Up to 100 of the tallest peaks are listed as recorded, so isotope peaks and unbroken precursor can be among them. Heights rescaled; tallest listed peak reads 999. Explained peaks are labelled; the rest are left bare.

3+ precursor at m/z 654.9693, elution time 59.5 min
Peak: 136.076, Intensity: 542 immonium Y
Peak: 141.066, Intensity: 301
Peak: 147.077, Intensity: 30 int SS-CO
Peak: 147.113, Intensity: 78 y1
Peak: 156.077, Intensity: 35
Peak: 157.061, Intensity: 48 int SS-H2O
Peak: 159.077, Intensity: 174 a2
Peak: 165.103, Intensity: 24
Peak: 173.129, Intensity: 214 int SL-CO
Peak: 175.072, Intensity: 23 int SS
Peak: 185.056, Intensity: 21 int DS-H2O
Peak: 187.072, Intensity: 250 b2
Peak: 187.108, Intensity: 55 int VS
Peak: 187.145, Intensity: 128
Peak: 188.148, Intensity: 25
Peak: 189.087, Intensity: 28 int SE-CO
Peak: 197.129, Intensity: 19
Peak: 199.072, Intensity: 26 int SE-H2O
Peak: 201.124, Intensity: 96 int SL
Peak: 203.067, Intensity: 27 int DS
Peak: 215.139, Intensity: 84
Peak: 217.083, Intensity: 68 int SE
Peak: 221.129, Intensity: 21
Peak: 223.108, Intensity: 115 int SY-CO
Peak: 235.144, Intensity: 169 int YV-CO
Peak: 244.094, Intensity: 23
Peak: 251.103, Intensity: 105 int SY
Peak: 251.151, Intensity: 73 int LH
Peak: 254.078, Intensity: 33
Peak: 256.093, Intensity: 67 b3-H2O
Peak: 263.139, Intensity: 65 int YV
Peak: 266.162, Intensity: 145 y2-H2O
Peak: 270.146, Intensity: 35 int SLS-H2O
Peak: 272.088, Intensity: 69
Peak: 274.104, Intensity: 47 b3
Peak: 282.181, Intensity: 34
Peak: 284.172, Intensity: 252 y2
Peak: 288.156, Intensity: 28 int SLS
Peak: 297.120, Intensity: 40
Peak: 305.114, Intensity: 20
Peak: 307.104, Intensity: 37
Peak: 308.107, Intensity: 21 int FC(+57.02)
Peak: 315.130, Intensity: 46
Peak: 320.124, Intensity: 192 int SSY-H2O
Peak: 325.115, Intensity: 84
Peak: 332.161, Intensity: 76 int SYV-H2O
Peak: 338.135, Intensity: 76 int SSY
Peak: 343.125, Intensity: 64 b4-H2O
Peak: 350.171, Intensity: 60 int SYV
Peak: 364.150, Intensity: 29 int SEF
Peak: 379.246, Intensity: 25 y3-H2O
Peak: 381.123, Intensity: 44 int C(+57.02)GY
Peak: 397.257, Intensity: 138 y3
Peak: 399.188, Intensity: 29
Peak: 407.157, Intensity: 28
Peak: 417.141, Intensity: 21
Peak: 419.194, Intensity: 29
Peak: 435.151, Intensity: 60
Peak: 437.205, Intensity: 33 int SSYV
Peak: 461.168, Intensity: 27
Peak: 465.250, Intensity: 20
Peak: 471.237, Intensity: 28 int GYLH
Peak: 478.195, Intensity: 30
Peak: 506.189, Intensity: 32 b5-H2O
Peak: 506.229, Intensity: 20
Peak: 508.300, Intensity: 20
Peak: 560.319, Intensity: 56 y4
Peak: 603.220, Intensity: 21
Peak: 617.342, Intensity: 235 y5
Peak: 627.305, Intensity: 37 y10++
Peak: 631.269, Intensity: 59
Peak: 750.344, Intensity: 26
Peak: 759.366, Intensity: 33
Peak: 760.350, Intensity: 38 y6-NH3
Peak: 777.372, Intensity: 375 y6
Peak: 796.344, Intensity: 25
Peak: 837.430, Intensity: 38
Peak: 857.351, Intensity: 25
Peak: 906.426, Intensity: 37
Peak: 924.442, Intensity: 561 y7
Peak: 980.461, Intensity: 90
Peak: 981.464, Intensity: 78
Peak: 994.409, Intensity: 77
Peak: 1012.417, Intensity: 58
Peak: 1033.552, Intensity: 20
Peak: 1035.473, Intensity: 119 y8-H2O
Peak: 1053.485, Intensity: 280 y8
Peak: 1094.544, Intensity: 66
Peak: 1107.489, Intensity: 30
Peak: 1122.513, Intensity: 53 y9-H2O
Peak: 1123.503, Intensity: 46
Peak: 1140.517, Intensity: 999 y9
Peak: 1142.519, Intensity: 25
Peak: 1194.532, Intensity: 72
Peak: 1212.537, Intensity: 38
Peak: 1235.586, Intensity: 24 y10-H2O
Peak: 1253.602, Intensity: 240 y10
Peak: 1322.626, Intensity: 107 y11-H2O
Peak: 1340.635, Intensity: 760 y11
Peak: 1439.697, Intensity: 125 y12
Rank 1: ADSSYVSLSEFC(+57.02)GYLHK
Conf.: almost certain
Mods: carbamidomethylation on C12 | Calculated mass: 1961.8829 Da | Precursor error: +1.6 ppm | Matched intensity: 78% | Bond coverage: 14 of 16 | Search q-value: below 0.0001

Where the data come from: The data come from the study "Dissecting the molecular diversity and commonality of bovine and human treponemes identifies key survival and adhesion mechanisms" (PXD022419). The proteins were cleaved with trypsin. The instrument used was Q Exactive.